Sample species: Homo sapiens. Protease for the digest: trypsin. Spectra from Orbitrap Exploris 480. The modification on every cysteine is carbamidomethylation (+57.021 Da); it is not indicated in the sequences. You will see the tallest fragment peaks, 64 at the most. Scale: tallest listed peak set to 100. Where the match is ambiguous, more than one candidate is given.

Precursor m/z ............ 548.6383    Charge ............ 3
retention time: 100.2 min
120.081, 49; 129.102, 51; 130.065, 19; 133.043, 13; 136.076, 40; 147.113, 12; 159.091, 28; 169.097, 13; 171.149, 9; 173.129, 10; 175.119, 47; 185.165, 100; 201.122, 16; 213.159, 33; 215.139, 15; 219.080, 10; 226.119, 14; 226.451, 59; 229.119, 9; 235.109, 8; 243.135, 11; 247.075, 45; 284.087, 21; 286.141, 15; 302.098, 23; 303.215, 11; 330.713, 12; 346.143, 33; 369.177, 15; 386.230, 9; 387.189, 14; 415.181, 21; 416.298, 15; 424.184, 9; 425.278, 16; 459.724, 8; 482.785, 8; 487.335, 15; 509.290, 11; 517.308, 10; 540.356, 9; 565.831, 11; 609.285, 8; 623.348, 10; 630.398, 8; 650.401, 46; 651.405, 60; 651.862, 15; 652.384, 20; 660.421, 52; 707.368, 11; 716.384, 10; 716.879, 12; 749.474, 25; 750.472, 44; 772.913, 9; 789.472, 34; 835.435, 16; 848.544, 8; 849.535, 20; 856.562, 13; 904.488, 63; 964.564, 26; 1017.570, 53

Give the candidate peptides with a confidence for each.
VLEGDILDEPFLKR
Certainty: confident
Close rivals: none found

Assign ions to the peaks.
175.119: y1, 303.215: y2, 416.298: y3, 660.421: y5, 330.713: y5++, 789.472: y6, 904.488: y7, 1017.570: y8, 509.290: y8++, 565.831: y9++, 623.348: y10++, 651.862: y11++, 716.384: y12++, 772.913: y13++, 213.159: b2, 386.230: y6-H2O++, 707.368: y12-H2O++, 185.165: a2, 284.087: internal EGD-H2O, 286.141: internal GDI, 302.098: internal EGD, 415.181: internal LEGD, 120.081: imm F, 716.879: y12++ iso1

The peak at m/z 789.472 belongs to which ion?
The peak at m/z 789.472 is the ion y6, which here means the last 6 residues (EPFLKR), charge 1+.

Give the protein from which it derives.
3 beta-hydroxysteroid dehydrogenase/Delta 5-->4-isomerase type 1 (HSD3B1, P14060), residues 58 to 71; it is shared, with other genes numbering 1.

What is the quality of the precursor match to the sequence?
The m/z calculates to 548.6383, so the error is 0.0 ppm.